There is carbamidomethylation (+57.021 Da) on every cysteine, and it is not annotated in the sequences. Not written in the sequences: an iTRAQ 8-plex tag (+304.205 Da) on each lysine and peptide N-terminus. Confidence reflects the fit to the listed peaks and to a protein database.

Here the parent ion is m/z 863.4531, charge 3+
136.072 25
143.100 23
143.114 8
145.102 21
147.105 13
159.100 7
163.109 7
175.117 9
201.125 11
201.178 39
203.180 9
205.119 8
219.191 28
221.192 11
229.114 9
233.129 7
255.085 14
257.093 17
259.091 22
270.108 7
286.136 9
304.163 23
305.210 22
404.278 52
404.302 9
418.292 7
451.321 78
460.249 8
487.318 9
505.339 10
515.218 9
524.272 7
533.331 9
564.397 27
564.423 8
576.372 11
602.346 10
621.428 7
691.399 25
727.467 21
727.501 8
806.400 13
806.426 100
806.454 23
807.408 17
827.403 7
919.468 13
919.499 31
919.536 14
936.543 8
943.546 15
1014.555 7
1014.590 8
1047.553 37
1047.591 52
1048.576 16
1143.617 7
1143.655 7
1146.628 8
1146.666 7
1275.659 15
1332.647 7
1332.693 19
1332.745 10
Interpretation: VTADDLQVEGIEATDYLK, confident
Modifications: only the fixed ones | Monoisotopic mass: 2587.3842 Da | Precursor mass error: -18.1 ppm | Explained intensity: 43% | Cleavages seen: 16 of 17 | Taxon: Arachis hypogaea
Marked peaks:
mz,ion
404.278,b_1
451.321,y_1
487.318,b_2-H2O
505.339,b_2
564.397,y_2
576.372,b_3
691.399,b_4
727.467,y_3
806.426,b_5
919.499,b_6
943.546,y_5
1014.590,y_6
1047.553,b_7
1143.617,y_7
1146.628,b_8
1275.659,b_9
1332.693,b_10

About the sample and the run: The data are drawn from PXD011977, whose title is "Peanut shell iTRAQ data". The sample originates from Arachis hypogaea. Sample conditions: run type: fraction series; material: shell; extract: high-pH reversed-phase peptide fraction; itraq channels: mixed treatment conditions. The protease here was trypsin. MS/MS acquired on TripleTOF 5600.